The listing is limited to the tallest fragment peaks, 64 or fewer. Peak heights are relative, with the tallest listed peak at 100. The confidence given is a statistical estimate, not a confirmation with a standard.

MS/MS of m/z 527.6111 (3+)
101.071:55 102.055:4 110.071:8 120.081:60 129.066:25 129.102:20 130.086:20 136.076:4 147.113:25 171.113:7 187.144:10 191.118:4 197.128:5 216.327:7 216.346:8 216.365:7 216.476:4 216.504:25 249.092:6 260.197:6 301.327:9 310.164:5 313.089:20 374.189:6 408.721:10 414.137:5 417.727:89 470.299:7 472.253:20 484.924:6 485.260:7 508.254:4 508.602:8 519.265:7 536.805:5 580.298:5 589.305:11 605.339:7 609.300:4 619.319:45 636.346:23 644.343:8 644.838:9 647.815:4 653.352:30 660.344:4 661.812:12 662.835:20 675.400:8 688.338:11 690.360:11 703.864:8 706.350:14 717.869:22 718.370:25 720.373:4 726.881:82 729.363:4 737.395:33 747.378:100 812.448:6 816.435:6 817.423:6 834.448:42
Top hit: GAFSRLDPTGRFEK [0.99]
Elemental formula: C70H109N21O21; Observed mass: 1579.811 Da; Stretches of unproven order: F3-R5, L6-D7, G10-E13
Peak assignments: 147.113 y1; 636.346 y5; 737.395 y6; 834.448 y7; 417.727 y7++; 726.881 y12++; 484.924 y12+++; 508.602 y13+++; 129.066 b2; 519.265 b5; 747.378 b7; 374.189 b7++; 129.102 y1-H2O; 130.086 y1-NH3; 619.319 y5-NH3; 310.164 y5-NH3++; 720.373 y6-NH3; 816.435 y7-H2O; 817.423 y7-NH3; 408.721 y7-H2O++; 644.838 y11-NH3++; 718.370 y12-NH3++; 729.363 b7-H2O; 101.071 a2; 472.253 int SRLD; 688.338 int PTGRFE; 102.055 immonium E; 120.081 immonium F; 485.260 y12+++ iso1

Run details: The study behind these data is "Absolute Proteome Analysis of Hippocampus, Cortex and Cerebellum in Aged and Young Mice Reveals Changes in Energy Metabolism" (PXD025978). The biological source of the sample is Mus musculus. Recorded for this sample: strain: C57BL/10J; extract: SDS lysate, MED FASP LysC and trypsin digest. Enzyme used for proteolysis: trypsin. Recorded with HCD fragmentation (instrument: Q Exactive HF).